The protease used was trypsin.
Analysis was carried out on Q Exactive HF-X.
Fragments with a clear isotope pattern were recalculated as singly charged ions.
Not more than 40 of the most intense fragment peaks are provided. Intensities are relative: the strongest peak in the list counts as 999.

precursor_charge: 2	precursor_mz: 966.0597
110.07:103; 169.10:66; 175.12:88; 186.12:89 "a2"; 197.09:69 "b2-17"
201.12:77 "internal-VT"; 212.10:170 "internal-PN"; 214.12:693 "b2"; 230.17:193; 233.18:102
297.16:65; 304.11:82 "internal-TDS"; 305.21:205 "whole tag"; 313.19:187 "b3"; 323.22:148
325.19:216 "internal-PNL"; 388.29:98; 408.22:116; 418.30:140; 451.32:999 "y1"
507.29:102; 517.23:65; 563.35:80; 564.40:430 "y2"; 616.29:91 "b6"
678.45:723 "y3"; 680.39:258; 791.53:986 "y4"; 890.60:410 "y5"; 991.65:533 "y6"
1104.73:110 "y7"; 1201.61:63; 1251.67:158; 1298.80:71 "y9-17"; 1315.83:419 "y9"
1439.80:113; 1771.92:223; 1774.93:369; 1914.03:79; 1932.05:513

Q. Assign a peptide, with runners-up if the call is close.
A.
  VNVTDSPNLTVLNIK[TMTpro] (prob. 0.99)

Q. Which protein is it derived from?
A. Titin (TTN, A0A9F5I8Y1), residues 22570 to 22584.